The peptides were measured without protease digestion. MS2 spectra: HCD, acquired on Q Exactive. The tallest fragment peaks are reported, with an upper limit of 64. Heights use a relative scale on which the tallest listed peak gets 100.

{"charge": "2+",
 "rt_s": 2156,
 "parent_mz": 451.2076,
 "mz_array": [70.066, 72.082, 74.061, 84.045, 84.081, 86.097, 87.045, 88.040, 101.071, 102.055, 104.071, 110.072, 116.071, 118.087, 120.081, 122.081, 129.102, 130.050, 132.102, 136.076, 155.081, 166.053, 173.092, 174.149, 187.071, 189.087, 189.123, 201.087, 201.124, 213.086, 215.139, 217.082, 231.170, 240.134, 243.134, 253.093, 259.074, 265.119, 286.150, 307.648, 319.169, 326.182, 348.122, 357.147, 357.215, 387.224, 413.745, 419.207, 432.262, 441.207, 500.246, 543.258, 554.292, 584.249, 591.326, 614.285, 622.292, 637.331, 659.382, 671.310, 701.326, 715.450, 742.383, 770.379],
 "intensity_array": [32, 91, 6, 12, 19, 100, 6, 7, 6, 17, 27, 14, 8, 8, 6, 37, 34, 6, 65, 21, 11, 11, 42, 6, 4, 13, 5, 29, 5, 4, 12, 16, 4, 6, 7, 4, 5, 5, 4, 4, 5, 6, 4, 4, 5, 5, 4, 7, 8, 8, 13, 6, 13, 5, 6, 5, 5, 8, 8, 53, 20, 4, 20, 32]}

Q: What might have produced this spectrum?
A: {"AEM[+15.9949]LDHAV": 0.99}

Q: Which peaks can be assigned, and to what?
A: [(72.082, "Imm-V"), (84.045, "Imm-E-H2O"), (86.097, "Imm-L/I"), (88.040, "Imm-D"), (102.055, "Imm-E"), (110.072, "Imm-H"), (118.087, "y(1)+"), (173.092, "a(2)+"), (189.123, "y(2)+"), (201.087, "b(2)+"), (326.182, "y(3)+"), (348.122, "b(3)+"), (357.147, "b(6)++"), (419.207, "parent-CH4SO++"), (441.207, "y(4)+"), (554.292, "y(5)+"), (637.331, "y(6)-CH4SO+"), (701.326, "y(6)+")]

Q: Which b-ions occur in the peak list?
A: b2, b3 and b6.

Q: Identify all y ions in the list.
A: y1, y2, y3, y4, y5 and y6.